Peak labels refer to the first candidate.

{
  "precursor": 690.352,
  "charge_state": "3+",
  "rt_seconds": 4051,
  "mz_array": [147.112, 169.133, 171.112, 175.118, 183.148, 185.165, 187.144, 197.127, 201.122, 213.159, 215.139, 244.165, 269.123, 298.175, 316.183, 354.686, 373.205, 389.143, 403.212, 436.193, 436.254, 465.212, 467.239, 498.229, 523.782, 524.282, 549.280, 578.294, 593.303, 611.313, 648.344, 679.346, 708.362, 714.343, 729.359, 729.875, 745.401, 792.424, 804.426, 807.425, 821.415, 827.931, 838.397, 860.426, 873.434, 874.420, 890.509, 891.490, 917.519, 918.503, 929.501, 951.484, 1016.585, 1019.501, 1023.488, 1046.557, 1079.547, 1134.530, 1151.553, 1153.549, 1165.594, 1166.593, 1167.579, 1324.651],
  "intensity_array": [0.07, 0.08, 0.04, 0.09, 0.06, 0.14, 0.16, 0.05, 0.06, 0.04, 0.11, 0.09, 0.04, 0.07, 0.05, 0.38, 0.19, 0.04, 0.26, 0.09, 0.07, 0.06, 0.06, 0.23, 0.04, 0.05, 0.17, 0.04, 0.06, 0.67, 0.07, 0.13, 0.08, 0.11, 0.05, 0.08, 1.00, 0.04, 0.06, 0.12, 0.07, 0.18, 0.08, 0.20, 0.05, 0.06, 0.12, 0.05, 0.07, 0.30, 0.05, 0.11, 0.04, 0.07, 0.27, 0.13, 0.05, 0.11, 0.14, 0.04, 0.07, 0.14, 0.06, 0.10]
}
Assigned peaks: {"169.133": "int PV-CO", "175.118": "y1", "185.165": "int VL-CO", "197.127": "int PV", "213.159": "int VL", "269.123": "b2-NH3", "354.686": "b6^2", "373.205": "y6^2", "403.212": "b7^2", "436.193": "y3", "436.254": "int PPIQ", "498.229": "b4", "523.782": "b9^2", "524.282": "b9^2 M+1", "549.280": "y4", "593.303": "b5-H2O", "611.313": "b5", "648.344": "y5", "708.362": "b6", "714.343": "int PPIQYD", "729.875": "y12^2", "745.401": "y6", "860.426": "y7", "890.509": "a8", "918.503": "b8", "1023.488": "y8", "1046.557": "b9", "1134.530": "y9-NH3", "1151.553": "y9", "1324.651": "b11"}
Peptide candidates: {"ERPDLPPIQYDPVLC(cam)TR": "99%"}
Modifications: carbamidomethylation on C15; Calculated monoisotopic mass: 2068.0412 Da; Share of listed intensity explained: 68%; Bond coverage: 12 of 16; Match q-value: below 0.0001; Taxon: Nasonia vitripennis

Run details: Species: Nasonia vitripennis. Protease used: trypsin. Measurements were performed with Q Exactive HF as the instrument.